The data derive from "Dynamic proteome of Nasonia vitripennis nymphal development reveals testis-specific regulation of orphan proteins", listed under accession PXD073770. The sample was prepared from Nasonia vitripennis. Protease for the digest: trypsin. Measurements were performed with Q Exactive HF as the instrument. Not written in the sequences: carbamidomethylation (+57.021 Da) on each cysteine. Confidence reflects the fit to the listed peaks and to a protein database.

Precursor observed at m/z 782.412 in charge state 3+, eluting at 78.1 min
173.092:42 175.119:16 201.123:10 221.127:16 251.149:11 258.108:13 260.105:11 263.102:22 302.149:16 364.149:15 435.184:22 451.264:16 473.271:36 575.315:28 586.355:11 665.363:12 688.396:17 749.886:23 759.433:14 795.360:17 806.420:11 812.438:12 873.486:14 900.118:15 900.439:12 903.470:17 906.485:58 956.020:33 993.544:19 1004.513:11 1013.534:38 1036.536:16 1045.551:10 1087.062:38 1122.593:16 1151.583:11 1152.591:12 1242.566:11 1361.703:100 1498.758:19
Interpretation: ATFDVSIIHPEVYNAISNGAVK (near certain, 99%)
Theoretical neutral mass: 2344.2063 Da
Intensity explained: 68%
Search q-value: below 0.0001
From protein: Aminopeptidase N (A0A7M7QJD4)
Organism: Nasonia vitripennis
Neutral mass: 2344.214 Da
Peak identities: 173.092 b(2); 201.123 int(SI); 251.149 int(IH); 263.102 int(FD); 302.149 b(3)-H2O; 364.149 int(TFD); 435.184 b(4); 451.264 int(SIIH); 575.315 y(6); 688.396 y(7); 749.886 y(14) 2+; 759.433 y(8); 806.420 y(15) 2+; 873.486 y(9); 906.485 y(17) 2+; 956.020 y(18) 2+; 1004.513 y(19)-H2O 2+; 1013.534 y(19) 2+; 1036.536 y(10); 1087.062 y(20) 2+; 1361.703 y(13); 1498.758 y(14)